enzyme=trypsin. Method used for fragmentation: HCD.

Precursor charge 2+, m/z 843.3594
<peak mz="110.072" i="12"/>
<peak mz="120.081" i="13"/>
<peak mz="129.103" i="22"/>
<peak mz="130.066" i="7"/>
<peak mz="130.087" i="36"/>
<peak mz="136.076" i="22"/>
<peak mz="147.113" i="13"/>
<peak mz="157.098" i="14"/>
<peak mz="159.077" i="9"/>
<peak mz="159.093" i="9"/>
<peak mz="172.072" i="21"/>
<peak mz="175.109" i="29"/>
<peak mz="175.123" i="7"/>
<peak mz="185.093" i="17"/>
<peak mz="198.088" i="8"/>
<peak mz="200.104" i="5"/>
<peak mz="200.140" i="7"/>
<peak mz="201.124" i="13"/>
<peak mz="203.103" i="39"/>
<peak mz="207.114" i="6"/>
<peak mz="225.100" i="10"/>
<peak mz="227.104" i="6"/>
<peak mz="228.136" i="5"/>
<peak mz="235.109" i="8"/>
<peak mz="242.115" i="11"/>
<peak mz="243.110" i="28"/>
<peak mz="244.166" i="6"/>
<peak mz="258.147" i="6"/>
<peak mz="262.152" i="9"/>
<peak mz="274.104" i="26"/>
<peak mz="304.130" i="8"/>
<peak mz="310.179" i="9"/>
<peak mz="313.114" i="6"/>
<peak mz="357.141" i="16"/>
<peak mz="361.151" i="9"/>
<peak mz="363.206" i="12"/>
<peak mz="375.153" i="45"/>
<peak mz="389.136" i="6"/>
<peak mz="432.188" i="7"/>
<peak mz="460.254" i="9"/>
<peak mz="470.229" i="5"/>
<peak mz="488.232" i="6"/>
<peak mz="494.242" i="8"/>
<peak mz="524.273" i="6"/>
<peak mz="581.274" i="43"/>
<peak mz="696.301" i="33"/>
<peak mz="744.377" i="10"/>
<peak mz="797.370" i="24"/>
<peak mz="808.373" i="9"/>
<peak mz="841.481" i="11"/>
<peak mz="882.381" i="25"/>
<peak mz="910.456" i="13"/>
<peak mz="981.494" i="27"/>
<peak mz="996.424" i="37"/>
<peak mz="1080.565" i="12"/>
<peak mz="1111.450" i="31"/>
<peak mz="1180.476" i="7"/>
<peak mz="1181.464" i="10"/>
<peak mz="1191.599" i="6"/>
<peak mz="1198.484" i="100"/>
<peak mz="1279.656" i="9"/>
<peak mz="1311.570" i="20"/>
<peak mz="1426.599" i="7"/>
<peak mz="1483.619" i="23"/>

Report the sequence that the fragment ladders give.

Converting the precursor at m/z 843.3594 (2+) to neutral mass gives 1684.704 Da.

Stepping through the y ions from the C-terminus, beginning from water plus a proton (19.018):
y2 262.152: +243.134 = possibly D + K, or R + S
y4 494.242: +232.090 = possibly M + T
y5 581.274: +87.032 = S
y6 696.301: +115.027 = D
y7 882.381: +186.080 = W
y8 996.424: +114.043 = N
y9 1111.450: +115.026 = D
y10 1198.484: +87.034 = S
y11 1311.570: +113.086 = L/I
y12 1426.599: +115.029 = D
y13 1483.619: +57.020 = G
The gap from the last y ion to the whole peptide (MH+) is 202.09, which corresponds to possibly A + M, or C + V, or T + T

From the N-terminus, the b series, with one proton (1.007) as its origin:
b2 203.103: +202.096 = possibly A + M, or C + V, or T + T
b4 375.153: +172.050 = possibly D + G

So far the sequence reads [202.096 Da]GDLSDNWDS[232.090 Da][243.134 Da], with masses in place of the unread parts. Any L could be I.

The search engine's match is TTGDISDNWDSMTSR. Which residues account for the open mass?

202.096 = TT (calculated 202.095)
232.090 = MT (calculated 232.088)
243.134 = SR (calculated 243.133)
Its calculated mass is 1684.700 Da, and the precursor gives 1684.704.

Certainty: very high, 99%
Annotation: 159.077 [TG internal] | 159.093 [immonium W] | 175.109 [a2] | 185.093 [b2-H2O] | 201.124 [IS internal] | 203.103 [b2] | 242.115 [b3-H2O] | 262.152 [y2] | 274.104 [TGD internal] | 357.141 [b4-H2O] | 375.153 [b4] | 470.229 [b5-H2O] | 494.242 [y4] | 581.274 [y5] | 696.301 [y6] | 882.381 [y7] | 996.424 [y8] | 1111.450 [y9] | 1180.476 [y10-H2O] | 1181.464 [y10-NH3] | 1198.484 [y10] | 1311.570 [y11] | 1426.599 [y12] | 1483.619 [y13]
Probably co-isolated: GNAYAQVAIGTDDVYK (2+, m/z 842.92): 147.113 [y1] | 172.072 [b2] | 243.110 [b3] | 310.179 [y2] | 524.273 [y4] | 797.370 [y7] | 910.456 [y8] | 981.494 [y9] | 1080.565 [y10] | 1279.656 [y12]